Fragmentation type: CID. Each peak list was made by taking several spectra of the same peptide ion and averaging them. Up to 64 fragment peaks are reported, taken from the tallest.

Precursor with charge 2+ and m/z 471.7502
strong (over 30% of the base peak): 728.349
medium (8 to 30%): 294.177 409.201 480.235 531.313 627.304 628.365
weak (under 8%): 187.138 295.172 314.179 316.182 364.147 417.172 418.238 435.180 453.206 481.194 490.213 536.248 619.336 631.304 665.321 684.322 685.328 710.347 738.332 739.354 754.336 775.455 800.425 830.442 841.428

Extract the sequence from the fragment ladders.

For precursor m/z 471.7502 and charge 2+: neutral mass 941.486 Da.

y ions in order from the C-terminus, measured from water plus a proton (19.018):
y2 294.177: +275.159 = a gap (could be F + K, in either order)
y3 409.201: +115.024 = D
y4 480.235: +71.034 = A
y5 627.304: +147.069 = F
y6 728.349: +101.045 = T
y7 841.428: +113.079 = L/I
From: last y ion; to: whole peptide (MH+); difference: 101.07 = T

Together the steps give TLTFAD<275.159>, with each open stretch written as its mass. L stands for leucine or isoleucine, which have the same mass.

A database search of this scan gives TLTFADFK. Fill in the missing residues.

The gap of 275.159 is FK, calculated 275.163.
The whole peptide comes to 941.486 Da, against 941.486 measured.

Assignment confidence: 99%
Annotation: 728.349 -> y6, 480.235 -> y4, 627.304 -> y5, 294.177 -> y2, 409.201 -> y3, 435.180 -> internal TFAD, 631.304 -> b6-H2O, 841.428 -> y7, 316.182 -> b3, 481.194 -> internal FADF